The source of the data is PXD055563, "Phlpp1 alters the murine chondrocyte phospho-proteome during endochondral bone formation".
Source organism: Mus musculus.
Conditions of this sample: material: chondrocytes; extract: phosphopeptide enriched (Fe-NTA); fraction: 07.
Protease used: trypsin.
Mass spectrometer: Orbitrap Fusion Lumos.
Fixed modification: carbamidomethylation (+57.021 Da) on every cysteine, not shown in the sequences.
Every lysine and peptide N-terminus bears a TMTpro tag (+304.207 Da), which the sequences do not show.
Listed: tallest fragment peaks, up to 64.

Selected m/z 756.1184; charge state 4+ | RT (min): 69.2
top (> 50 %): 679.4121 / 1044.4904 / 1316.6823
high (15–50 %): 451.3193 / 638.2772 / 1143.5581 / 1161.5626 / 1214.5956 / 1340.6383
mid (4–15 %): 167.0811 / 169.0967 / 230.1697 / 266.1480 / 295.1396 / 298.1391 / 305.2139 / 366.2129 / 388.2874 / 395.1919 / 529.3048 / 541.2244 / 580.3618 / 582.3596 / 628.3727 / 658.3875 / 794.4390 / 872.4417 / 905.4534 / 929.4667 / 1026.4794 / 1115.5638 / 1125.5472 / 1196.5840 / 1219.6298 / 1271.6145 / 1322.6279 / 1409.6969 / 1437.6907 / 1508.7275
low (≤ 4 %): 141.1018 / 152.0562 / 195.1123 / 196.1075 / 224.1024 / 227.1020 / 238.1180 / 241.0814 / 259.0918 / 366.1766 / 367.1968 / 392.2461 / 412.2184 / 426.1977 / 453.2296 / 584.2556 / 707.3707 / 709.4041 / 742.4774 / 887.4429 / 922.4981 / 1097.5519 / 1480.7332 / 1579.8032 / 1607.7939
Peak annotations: 451.3193: y1 | 582.3596: y2 | 679.4121: y3 | 794.4390: y4 | 922.4981: y5 | 1219.6298: y8 | 1316.6823: y9 | 392.2461: b1 | 529.3048: b2 | 628.3727: b3 | 872.4417: b5 | 929.4667: b6 | 1044.4904: b7 | 1143.5581: b8 | 1214.5956: b9 | 1271.6145: b10 | 1026.4794: b7-H2O | 1125.5472: b8-H2O | 1196.5840: b9-H2O | 1340.6383: b11-H3PO4 | 1437.6907: b12-H3PO4 | 1508.7275: b13-H3PO4 | 1607.7939: b14-H3PO4 | 1115.5638: a8 | 141.1018: PA-CO internal | 169.0967: PA internal | 195.1123: PP internal | 266.1480: PPA internal | 298.1391: PAE internal | 366.1766: HVE internal | 395.1919: PPAE internal | 426.1977: PAEQ internal | 541.2244: PAEQD internal | 638.2772: PPAEQD internal | 305.2139: whole tag
Assignment: SHVEDGDVAGS[+79.9663]PAVPPAEQDPMK
ID confidence: 99%
Runners-up: none
Theoretical neutral mass: 3020.4448 Da
Mass error: -0.1 ppm
Share of listed intensity explained: 82%
Bond coverage: 16 of 22